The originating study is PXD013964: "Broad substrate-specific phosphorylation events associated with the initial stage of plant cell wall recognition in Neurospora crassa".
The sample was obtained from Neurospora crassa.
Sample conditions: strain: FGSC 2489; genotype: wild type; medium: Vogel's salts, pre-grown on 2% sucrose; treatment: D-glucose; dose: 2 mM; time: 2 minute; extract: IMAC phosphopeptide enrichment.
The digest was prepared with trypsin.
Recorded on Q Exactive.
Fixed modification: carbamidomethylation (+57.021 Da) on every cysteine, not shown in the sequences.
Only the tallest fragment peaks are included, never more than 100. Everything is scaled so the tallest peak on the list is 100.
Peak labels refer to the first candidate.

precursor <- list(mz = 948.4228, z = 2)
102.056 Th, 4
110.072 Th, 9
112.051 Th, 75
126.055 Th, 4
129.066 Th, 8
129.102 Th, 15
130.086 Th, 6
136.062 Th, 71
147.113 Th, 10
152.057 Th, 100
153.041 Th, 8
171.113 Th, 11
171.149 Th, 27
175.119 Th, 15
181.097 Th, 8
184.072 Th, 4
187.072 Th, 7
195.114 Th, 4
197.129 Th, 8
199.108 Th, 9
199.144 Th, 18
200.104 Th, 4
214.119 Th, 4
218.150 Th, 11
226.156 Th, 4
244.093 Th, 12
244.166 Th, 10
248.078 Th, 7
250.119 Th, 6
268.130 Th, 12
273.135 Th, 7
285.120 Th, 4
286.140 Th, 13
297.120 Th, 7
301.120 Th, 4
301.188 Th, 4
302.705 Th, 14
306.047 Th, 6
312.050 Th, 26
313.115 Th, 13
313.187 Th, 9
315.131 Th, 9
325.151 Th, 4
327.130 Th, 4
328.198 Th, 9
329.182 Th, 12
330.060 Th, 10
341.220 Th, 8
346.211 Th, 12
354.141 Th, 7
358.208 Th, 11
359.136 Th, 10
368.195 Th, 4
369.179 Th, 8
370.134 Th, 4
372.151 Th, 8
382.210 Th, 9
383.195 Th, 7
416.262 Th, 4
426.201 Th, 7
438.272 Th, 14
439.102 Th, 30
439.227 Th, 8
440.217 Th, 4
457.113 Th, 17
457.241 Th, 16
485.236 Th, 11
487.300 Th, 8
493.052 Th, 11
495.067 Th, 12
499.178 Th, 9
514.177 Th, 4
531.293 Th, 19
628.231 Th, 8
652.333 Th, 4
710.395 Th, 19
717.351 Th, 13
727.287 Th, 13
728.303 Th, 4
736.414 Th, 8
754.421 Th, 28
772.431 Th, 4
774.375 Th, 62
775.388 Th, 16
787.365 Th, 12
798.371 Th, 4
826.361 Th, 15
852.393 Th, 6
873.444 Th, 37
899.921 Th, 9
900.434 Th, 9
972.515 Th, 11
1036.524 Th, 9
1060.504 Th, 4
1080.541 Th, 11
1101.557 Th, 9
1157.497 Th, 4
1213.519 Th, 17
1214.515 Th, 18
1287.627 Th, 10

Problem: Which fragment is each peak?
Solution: 147.113 is y1 | 218.150 is y2 | 346.211 is y3 | 531.293 is y5 | 717.351 is y7 | 774.375 is y8 | 873.444 is y9 | 972.515 is y10 | 1101.557 is y11 | 1287.627 is y13 | 199.144 is b2 | 313.187 is b3 | 129.102 is y1-H2O | 130.086 is y1-NH3 | 328.198 is y3-H2O | 329.182 is y3-NH3 | 457.241 is y4-NH3 | 382.210 is b4-H3PO4 | 826.361 is b8-H3PO4 | 171.149 is a2 | 214.119 is VGG internal | 244.093 is GGE internal | 297.120 is EGQ-H2O internal | 315.131 is EGQ internal | 372.151 is GEGQ internal | 102.056 is imm E

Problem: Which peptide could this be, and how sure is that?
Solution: VVNS(ph)EGEEVVGGEGQQAK (confident, 99%)